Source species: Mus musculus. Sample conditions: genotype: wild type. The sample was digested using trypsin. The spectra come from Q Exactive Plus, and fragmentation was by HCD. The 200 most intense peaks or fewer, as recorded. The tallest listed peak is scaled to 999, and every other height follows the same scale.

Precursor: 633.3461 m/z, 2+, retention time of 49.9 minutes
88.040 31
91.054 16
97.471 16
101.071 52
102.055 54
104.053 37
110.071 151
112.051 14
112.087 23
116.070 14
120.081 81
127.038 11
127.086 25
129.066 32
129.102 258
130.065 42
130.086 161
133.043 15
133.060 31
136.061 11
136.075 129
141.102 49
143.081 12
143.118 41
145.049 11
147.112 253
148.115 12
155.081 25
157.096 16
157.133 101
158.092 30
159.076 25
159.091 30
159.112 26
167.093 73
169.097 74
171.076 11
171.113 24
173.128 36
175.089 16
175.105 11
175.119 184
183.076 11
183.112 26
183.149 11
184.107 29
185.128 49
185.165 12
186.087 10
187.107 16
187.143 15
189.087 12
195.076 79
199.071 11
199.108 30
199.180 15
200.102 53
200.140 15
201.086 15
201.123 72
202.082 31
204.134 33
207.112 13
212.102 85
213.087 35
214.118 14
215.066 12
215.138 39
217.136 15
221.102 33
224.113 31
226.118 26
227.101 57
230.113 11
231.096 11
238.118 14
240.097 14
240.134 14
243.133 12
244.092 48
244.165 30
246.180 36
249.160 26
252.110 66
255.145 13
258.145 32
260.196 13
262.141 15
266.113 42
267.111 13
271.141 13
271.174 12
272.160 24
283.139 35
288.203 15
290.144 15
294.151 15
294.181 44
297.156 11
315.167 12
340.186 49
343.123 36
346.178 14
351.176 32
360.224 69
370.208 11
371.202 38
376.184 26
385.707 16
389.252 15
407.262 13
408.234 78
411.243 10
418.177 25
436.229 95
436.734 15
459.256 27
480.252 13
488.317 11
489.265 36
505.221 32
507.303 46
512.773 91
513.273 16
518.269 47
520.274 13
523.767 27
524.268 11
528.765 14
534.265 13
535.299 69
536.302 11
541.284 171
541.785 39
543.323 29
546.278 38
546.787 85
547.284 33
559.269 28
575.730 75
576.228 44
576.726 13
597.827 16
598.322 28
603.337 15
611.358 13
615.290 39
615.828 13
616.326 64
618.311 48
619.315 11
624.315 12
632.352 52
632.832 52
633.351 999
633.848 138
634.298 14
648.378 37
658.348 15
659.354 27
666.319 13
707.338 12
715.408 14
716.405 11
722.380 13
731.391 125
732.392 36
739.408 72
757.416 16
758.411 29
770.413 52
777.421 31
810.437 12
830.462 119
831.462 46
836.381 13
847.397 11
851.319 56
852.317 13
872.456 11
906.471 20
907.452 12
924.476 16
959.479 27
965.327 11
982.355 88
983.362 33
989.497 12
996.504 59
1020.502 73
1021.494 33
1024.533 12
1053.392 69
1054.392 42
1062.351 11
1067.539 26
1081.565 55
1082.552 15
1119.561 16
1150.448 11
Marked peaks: 102.06 [Imm-E]; 110.07 [Imm-H]; 129.10 [y1-H2O]; 130.09 [y1-NH3]; 147.11 [y1]; 148.12 [y1+i]; 157.13 [a2]; 185.13 [b2]; 214.12 [internal GGV]; 244.09 [internal EGG]; 246.18 [y2]; 351.18 [internal GH[Carbamidomethyl]V]; 360.22 [y4]; 408.23 [a4]; 436.23 [b4]; 489.27 [y5]; 507.30 [a5]; 512.77 [y9(2+)]; 513.27 [y9(2+)+i]; 535.30 [b5]; 536.30 [b5+i]; 541.28 [y10(2+)]; 541.79 [y10(2+)+i]; 597.83 [y11(2+)]; 618.31 [y6]; 619.32 [y6+i]; 648.38 [b6]; 731.39 [y7]; 732.39 [y7+i]; 777.42 [b7]; 830.46 [y8]; 831.46 [y8+i]; 906.47 [b8]; 1020.50 [b10]; 1024.53 [y9]; 1081.57 [y10]
Peptide candidates:
* AIGH[Carbamidomethyl]VIEEGGVK: good
Modified residues: carbamidomethylation on H4; Theoretical neutral mass: 1264.6776 Da; Mass error: +0.1 ppm; Backbone bonds with an ion: 10 of 11; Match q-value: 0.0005; Source protein: Neuronal-specific septin-3 (Septin3, Q9Z1S5); Taxon: Mus musculus; Neutral mass: 1264.678 Da